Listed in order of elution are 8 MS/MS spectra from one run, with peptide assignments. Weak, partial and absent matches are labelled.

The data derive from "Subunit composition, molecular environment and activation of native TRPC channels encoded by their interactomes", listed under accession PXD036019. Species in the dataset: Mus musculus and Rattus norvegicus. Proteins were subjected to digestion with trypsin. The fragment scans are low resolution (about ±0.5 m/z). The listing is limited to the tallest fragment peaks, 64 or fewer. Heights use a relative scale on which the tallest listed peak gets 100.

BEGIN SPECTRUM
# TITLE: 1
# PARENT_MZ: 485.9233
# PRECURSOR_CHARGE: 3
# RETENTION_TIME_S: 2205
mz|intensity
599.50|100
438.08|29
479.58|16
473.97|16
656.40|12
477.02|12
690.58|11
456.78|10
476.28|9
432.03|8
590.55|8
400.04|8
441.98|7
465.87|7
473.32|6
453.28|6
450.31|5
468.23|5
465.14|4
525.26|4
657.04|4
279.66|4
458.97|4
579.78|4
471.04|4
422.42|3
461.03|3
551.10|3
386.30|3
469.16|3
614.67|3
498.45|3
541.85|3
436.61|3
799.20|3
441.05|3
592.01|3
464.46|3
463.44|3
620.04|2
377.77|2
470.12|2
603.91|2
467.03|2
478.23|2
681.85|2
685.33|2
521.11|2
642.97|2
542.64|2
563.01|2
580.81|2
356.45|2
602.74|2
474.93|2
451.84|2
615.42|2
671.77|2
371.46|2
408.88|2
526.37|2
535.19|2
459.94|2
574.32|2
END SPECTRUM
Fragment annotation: 438.08 -> y10++; 599.50 -> y14++; 656.40 -> y7-NH3
Best match: (+42.01)-AGSGGPIGSGALTGGVR (prob. 45%)
Neutral mass: 1454.748 Da

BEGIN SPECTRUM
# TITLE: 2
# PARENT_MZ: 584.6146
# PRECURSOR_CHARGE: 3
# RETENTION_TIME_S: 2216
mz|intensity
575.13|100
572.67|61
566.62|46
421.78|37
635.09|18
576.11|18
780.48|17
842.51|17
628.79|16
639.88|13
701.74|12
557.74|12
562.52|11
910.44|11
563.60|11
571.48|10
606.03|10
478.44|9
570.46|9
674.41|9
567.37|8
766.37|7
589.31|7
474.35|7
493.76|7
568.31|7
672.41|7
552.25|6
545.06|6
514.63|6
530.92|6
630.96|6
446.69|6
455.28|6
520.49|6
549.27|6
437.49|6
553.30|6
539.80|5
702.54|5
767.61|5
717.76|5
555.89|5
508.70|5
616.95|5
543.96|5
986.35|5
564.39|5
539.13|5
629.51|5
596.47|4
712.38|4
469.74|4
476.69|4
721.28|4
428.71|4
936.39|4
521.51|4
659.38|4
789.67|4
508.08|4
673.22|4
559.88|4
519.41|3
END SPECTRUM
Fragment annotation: 474.35 -> y4; 674.41 -> y6 +VT; 842.51 -> y8 +PA; 421.78 -> y8++; 493.76 -> y10++ +GS; 766.37 -> b9; 910.44 -> b11 +GS; 639.88 -> b15++; 780.48 -> y17-H2O++
Best match: SSSSSSSGVGSPAVTPTEK (prob. 90%)
Calculated mass: 1750.8221 Da; Explained intensity: 19%; Neutral mass: 1750.822 Da; Residues the ladder does not order: S1-V9, G10-S11, P12-A13, V14-T15, P16-K19

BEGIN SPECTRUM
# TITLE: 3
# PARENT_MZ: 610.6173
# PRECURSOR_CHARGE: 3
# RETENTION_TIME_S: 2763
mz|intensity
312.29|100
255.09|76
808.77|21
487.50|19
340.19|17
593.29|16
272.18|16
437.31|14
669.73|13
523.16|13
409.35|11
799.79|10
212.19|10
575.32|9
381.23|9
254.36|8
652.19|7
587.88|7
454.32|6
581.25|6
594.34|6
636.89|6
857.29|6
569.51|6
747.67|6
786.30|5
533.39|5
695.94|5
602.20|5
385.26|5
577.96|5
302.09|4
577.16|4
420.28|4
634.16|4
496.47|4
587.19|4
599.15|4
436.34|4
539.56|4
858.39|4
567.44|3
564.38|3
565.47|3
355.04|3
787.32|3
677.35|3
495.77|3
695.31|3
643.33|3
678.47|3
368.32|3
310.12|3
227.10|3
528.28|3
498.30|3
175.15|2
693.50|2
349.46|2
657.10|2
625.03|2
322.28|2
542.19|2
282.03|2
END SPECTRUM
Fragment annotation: 436.34 -> y4; 564.38 -> y5 +Q; 677.35 -> y6 +L; 487.50 -> y9++ +PQA; 523.16 -> y10++ +A; 808.77 -> y15++; 312.29 -> b3 +VDP; 528.28 -> b5 +ES; 786.30 -> b7 +EE
Best match: VDPESEEAPQALQDSSK (prob. 99%)
Calculated mass: 1828.8327 Da; Explained intensity: 31%; Protein match: Pre-B-cell leukemia transcription factor-interacting protein 1 (Pbxip1, A2VD12); Protein's organism: Rattus norvegicus; Neutral mass: 1828.830 Da; Residues the ladder does not order: V1-D2, E4-S5, P9-A11, D14-K17

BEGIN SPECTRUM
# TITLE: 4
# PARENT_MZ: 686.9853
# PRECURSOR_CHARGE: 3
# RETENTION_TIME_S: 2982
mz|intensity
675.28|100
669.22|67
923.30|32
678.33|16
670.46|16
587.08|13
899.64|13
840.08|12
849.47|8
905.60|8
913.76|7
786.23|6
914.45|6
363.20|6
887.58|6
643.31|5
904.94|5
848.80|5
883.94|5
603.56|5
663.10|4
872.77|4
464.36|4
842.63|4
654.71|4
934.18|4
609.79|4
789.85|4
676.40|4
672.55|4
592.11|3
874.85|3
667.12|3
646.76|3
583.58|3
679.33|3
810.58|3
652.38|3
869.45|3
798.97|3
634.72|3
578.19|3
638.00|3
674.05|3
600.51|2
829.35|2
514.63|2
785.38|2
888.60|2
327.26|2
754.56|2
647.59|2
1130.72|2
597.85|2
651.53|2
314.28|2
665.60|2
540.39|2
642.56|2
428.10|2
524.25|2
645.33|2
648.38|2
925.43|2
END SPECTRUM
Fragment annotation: 363.20 -> y3 +STR; 464.36 -> y4 +T; 587.08 -> y11++; 923.30 -> y18++; 675.28 -> b7; 887.58 -> b9 +VI; 840.08 -> b17-H2O++; 676.40 -> b7 isotope; 888.60 -> b9 isotope
Best match: TLTSSGQVISGDAC(+57.02)M(+15.99)ATSTR (prob. 99%)
Calculated mass: 2057.9358 Da; Explained intensity: 39%; Protein match: Kinesin-like protein KIF21B (Kif21b, F1M5N7); Protein's organism: Rattus norvegicus; Neutral mass: 2057.934 Da; Residues the ladder does not order: T1-L2, T3-Q7, V8-I9, S10-A16, S18-R20

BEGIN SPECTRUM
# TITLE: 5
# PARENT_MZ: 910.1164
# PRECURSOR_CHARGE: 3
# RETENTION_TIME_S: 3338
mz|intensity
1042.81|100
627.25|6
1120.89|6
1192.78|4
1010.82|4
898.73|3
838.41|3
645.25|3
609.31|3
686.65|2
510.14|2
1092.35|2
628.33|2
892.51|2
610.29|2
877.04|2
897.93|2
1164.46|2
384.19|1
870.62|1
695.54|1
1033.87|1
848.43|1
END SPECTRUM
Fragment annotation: 686.65 -> y12++; 1042.81 -> y19++; 1092.35 -> y20++ +V; 1120.89 -> y21++ +G; 838.41 -> y24+++ +QGS; 645.25 -> b7; 627.25 -> b7-H2O
Best match: ESQGSGVPM(+15.99)SGPNLSTTRPIQQDLGR (prob. 90%)
Calculated mass: 2727.3246 Da; Explained intensity: 79%; Protein match: Voltage-dependent P/Q-type calcium channel subunit alpha-1A (Cacna1a, P54282); Protein's organism: Rattus norvegicus; Neutral mass: 2727.327 Da; Residues the ladder does not order: E1-S2, Q3-S5, P8-L14, S15-R26

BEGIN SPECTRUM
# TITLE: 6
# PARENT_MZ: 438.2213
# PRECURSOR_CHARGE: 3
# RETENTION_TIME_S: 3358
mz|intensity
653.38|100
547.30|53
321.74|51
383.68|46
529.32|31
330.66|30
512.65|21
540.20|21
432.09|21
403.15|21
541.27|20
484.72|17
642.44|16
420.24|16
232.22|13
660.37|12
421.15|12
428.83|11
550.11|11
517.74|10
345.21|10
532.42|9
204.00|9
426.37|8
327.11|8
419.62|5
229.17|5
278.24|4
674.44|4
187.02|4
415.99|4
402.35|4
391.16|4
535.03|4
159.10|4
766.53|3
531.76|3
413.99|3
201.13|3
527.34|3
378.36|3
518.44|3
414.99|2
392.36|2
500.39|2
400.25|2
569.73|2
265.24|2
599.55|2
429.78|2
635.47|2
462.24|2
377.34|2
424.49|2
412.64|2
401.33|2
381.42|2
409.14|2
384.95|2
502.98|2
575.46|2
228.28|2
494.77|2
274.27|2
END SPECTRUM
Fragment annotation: 653.38 -> y5; 766.53 -> y6 +L; 383.68 -> y6++; 484.72 -> y8++ +SD; 345.21 -> b4; 547.30 -> b6 +SD; 660.37 -> b7 +L; 330.66 -> b7++; 635.47 -> y5-H2O; 321.74 -> b7-H2O++; 159.10 -> a2; 327.11 -> b4-H2O or y5++
Best match: ADGTSDLHQLQK (prob. 98%)
Calculated mass: 1311.6419 Da; Explained intensity: 49%; Protein match: Putative ATP-dependent RNA helicase TDRD12 (Tdrd12, Q9CWU0); Protein's organism: Mus musculus; Neutral mass: 1311.642 Da; Residues the ladder does not order: A1-T4, S5-D6, H8-K12

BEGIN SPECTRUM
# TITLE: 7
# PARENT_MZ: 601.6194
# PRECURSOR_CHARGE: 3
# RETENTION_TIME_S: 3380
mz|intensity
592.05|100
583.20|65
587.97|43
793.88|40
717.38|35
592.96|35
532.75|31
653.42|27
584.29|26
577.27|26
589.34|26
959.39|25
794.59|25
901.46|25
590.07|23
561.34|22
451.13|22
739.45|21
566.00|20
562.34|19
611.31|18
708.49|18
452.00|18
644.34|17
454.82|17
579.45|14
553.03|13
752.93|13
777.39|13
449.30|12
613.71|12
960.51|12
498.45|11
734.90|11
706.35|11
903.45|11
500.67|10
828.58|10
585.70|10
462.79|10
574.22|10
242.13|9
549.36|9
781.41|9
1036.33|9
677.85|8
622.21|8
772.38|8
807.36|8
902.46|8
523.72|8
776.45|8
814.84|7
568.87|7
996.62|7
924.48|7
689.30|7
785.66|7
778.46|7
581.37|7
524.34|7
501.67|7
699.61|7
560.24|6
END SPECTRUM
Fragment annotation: 449.30 -> y3 +NC(+57.02)R; 577.27 -> y4 +Q; 706.35 -> y5 +E; 807.36 -> y6 +T; 532.75 -> y8++ +QE; 653.42 -> y10++ +LQ; 717.38 -> y11++ +Q; 781.41 -> y12++ +Q; 242.13 -> b3 +GAL; 611.31 -> b6 +QQL; 739.45 -> b7 +Q; 996.62 -> b9 +QE; 549.36 -> b10++ +T; 613.71 -> b11++ +E; 677.85 -> b12++ +Q; 734.90 -> b13++ +N; 814.84 -> b14++ +C(+57.02); 560.24 -> y4-NH3; 689.30 -> y5-NH3; 523.72 -> y8-H2O++; 587.97 -> y9-H2O++; 772.38 -> y12-H2O++
Best match: GALQQLQQETEQNC(+57.02)R (prob. 99%)
Calculated mass: 1801.8377 Da; Explained intensity: 31%; Protein match: Kinesin-like protein (Kifc2, A0A0G2K857); Protein's organism: Rattus norvegicus; Neutral mass: 1801.836 Da; Residues the ladder does not order: G1-L3, Q8-E9

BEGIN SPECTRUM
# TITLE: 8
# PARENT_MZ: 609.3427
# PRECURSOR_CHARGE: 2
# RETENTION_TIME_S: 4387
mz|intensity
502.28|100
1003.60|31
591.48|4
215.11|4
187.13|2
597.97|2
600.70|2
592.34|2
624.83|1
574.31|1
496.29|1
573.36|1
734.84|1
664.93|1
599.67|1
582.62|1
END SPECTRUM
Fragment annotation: 502.28 -> y4; 1003.60 -> y9; 215.11 -> b2 +TI
Best match: TIPGFEALIEK (prob. 90%)
Calculated mass: 1216.6703 Da; Explained intensity: 86%; Neutral mass: 1216.671 Da; Residues the ladder does not order: T1-I2, P3-A7, L8-K11